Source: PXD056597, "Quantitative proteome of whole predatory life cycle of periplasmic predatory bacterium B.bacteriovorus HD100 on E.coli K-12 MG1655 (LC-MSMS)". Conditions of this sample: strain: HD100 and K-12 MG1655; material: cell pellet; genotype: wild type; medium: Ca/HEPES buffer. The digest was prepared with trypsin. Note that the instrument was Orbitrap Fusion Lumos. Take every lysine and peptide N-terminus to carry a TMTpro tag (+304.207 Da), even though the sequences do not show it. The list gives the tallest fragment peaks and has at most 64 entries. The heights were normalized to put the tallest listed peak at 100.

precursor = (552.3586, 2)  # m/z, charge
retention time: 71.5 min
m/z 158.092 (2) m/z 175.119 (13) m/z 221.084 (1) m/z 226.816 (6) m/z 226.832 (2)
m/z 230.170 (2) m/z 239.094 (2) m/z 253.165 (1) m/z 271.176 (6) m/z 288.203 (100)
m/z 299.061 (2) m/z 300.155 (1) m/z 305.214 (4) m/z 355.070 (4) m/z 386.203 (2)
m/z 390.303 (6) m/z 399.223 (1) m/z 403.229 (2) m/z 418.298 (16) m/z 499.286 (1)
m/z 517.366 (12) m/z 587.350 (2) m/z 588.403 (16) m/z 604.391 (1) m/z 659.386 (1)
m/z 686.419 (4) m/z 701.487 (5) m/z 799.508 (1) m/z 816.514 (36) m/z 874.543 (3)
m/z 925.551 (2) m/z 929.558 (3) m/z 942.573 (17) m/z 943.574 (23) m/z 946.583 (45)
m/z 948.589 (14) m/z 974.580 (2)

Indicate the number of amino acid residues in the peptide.
The peptide has 7 residues.

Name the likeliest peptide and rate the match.
IVAIDLR (probable, 90%); alternatively IVAIDIR (outside chance, 5%)
Leucine and isoleucine cannot be told apart here.

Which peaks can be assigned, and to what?
175.119	y1
288.203	y2
403.229	y3
587.350	y5
686.419	y6
418.298	b1
517.366	b2
588.403	b3
701.487	b4
816.514	b5
158.092	y1-NH3
271.176	y2-NH3
386.203	y3-NH3
499.286	y4-NH3
390.303	a1
300.155	internal-AID
399.223	internal-VAID
305.214	intact tag

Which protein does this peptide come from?
Bdellovibrio beta-sandwich domain-containing protein (Bd2715, Q6MJQ4), residues 228 to 234.

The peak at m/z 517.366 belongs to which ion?
What appears at m/z 517.366 is b2, namely the first 2 residues (IV), charge 1+.

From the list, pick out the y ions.
y1, y2, y3, y5 and y6.